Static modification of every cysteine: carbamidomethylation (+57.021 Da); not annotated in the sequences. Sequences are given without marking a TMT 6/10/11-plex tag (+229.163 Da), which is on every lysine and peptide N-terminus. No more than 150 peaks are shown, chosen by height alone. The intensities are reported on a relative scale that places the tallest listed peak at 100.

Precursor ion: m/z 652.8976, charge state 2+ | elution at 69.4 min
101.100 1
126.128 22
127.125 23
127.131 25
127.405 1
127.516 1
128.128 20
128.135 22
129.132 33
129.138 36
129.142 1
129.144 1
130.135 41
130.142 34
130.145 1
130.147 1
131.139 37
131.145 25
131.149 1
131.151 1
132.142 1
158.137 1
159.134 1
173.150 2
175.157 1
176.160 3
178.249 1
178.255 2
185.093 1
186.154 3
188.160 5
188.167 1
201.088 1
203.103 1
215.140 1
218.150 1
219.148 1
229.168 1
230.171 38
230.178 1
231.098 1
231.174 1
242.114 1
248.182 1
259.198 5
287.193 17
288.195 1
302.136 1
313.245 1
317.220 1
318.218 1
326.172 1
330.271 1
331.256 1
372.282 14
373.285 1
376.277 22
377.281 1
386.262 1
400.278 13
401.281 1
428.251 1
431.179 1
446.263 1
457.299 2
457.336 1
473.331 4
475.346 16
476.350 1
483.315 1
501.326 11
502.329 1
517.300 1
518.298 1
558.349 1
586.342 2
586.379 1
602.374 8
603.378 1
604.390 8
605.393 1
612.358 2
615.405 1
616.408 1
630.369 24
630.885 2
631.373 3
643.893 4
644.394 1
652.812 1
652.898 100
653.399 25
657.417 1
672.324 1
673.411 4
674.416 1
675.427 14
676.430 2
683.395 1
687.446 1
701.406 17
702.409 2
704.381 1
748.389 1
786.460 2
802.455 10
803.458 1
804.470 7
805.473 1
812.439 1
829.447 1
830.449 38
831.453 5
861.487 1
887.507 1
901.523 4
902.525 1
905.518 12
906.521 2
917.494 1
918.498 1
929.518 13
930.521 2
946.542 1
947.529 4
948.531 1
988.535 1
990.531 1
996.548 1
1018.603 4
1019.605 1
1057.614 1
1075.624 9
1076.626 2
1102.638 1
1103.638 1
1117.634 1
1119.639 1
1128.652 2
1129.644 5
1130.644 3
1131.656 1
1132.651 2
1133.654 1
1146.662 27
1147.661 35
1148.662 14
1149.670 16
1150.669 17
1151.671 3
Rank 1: GLTEAEVK
Confidence in the match: 99%
Modifications: only the fixed ones; Elemental formula: C52[13C]8H103N11[15N]2O18; Theoretical neutral mass: 1303.7753 Da; Precursor mass error: +4.1 ppm; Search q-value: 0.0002; From protein: Dihydroorotase (pyrC, B8FT12); Position in protein: 35-42; Measured neutral mass: 1303.781 Da; Order taken from the database: none
Marked peaks: 652.898 is precursor++ | 130.135 is reporter | 230.171 is intact tag | 830.449 is b6 | 131.139 is reporter | 129.138 is reporter | 130.142 is reporter | 129.132 is reporter | 653.399 is precursor++ isotope | 127.131 is reporter | 131.145 is reporter | 630.369 is b4 | 127.125 is reporter | 376.277 is y1 | 128.135 is reporter | 126.128 is reporter | 128.128 is reporter | 287.193 is b1 | 701.406 is b5 | 475.346 is y2 | 675.427 is y4 | 372.282 is a2 | 929.518 is b7 | 400.278 is b2 | 905.518 is y6 | 501.326 is b3 | 802.455 is a6 | 602.374 is a4 | 604.390 is y3 | 804.470 is y5 | 831.453 is b6 isotope | 259.198 is a1 | 673.411 is a5 | 643.893 is precursor-H2O++ | 1018.603 is y7 | 901.523 is a7 | 473.331 is a3 | 631.373 is b4 isotope | 612.358 is b4-H2O | 906.521 is y6 isotope | 930.521 is b7 isotope | 702.409 is b5 isotope | 786.460 is y5-H2O | 676.430 is y4 isotope | 586.379 is y3-H2O | 377.281 is y1 isotope | 483.315 is b3-H2O | 231.098 is internal TE | 231.174 is intact tag isotope | 803.458 is a6 isotope | 302.136 is internal TEA | 431.179 is internal TEAE | 812.439 is b6-H2O | 1019.605 is y7 isotope | 476.350 is y2 isotope | 401.281 is b2 isotope | 457.336 is y2-H2O | 644.394 is precursor-H2O++ isotope | 805.473 is y5 isotope | 201.088 is internal EA | 129.142 is reporter | 603.378 is a4 isotope | 130.145 is reporter | 373.285 is a2 isotope | 605.393 is y3 isotope | 129.144 is reporter | 215.140 is internal LT | 674.416 is a5 isotope | 502.329 is b3 isotope | 887.507 is y6-H2O | 902.525 is a7 isotope | 130.147 is reporter | 203.103 is internal TE-CO | 131.149 is reporter | 657.417 is y4-H2O | 683.395 is b5-H2O | 131.151 is reporter | 288.195 is b1 isotope

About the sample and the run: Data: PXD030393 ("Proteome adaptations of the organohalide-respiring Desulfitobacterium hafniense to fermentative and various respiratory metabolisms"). The sample derives from Desulfitobacterium hafniense DCB-2. The sample: strain: DCB-2; material: cells; extract: OFF-Gel peptide fraction; fraction: 02. The sample was digested using trypsin. The instrument was Orbitrap Fusion Lumos, and the fragmentation method was HCD.